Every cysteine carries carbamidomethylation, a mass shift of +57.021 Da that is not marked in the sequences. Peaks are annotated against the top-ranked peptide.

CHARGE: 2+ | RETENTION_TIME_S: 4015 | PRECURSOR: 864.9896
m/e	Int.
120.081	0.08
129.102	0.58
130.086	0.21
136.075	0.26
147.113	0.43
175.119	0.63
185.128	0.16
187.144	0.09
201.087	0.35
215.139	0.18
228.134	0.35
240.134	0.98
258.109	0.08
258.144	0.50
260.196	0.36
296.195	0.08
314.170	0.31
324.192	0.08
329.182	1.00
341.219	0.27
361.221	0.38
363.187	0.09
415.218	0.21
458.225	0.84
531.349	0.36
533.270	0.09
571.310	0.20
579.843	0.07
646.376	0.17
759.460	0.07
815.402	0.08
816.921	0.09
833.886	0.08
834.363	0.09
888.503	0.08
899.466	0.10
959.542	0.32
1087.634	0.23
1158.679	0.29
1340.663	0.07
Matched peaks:
y1-H2O: 129.102
y1-NH3: 130.086
y1: 147.113
internal LA: 185.128
internal TI-CO: 187.144
internal AE: 201.087
internal TI: 215.139
b2-H2O: 240.134
b2: 258.144
y2: 260.196
internal LAE: 314.170
b3: 329.182
b4: 458.225
y5: 531.349
b5: 571.310
y11++: 579.843
y6: 646.376
y7: 759.460
y8: 888.503
y9: 959.542
y10: 1087.634
y11: 1158.679
Possible identities:
- (+43.01)-TLAEIAKAELDGTILK (99%)
PTMs: carbamylation on the N-terminus; Calculated monoisotopic mass: 1727.9669 Da; Error: -1.3 ppm; Bonds covered: 12 of 15; Protein's organism: Homo sapiens; Order taken from the database: T1-L2, G12-I14

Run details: The sample was sourced from Homo sapiens. Sample conditions: material: lung tissue; clinical group: lung squamous cell carcinoma tumor; method: label-free LC-MS/MS, Q Exactive, basic reversed-phase fractionation; fraction: bRPLC fraction 02. The protease used was trypsin. These are HCD spectra.